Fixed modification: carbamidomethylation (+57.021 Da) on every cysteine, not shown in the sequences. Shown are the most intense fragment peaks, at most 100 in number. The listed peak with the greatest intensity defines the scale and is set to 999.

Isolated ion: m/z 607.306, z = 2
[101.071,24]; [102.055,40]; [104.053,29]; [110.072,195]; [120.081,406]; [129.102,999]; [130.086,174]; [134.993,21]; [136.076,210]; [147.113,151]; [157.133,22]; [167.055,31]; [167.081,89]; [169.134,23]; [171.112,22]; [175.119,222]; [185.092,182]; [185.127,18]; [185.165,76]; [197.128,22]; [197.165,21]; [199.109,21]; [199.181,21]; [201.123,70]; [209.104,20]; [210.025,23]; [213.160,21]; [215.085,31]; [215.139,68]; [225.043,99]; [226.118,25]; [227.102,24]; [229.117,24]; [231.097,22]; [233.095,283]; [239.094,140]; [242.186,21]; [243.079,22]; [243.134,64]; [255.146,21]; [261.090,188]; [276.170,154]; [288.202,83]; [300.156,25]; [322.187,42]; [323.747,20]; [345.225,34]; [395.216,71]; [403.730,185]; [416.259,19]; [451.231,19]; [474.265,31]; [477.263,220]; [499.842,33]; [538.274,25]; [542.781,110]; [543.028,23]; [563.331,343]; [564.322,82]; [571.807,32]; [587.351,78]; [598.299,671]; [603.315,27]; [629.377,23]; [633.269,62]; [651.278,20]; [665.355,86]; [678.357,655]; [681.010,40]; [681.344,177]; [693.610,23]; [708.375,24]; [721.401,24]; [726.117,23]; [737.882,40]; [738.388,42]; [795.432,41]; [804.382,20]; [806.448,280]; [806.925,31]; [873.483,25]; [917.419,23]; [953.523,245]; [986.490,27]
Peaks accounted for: 175.119 is y1 +R, 288.202 is y2 +L, 416.259 is y3 +Q, 563.331 is y4 +F, 678.357 is y5 +D, 806.448 is y6 +K, 403.730 is y6^2, 953.523 is y7 +F, 477.263 is y7^2, 542.781 is y8^2 +M, 261.090 is b2 +EM, 651.278 is b5 +FKD, 395.216 is y6-17^2, 243.079 is b2-18, 633.269 is b5-18, 102.055 is a1, 233.095 is a2, 598.299 is prec-18^2, 276.170 is int FK, 101.071 is Q immonium, 104.053 is M immonium, 120.081 is F immonium
Rank 1: EMFKDFQLR (confidence 99%)
Molecular formula: C55H84N14O15S
Calculated mass: 1212.5961 Da
Share of listed intensity explained: 51%
Cleavages seen: 8 of 8
Organism: Homo sapiens
Measured neutral mass: 1212.597 Da
Residues whose order the peaks leave open: none

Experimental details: Taxon: Homo sapiens. The sample: strain: HUVEC; material: endothelial cell lysate immunoprecipitate; genotype: p130Cas 15F mutant overexpression; treatment: VEGF; time: 30 min; extract: p130Cas IP; method: nanoLC-MS/MS Q Exactive, label-free DDA. Proteolysis: trypsin. The data were collected using HCD fragmentation.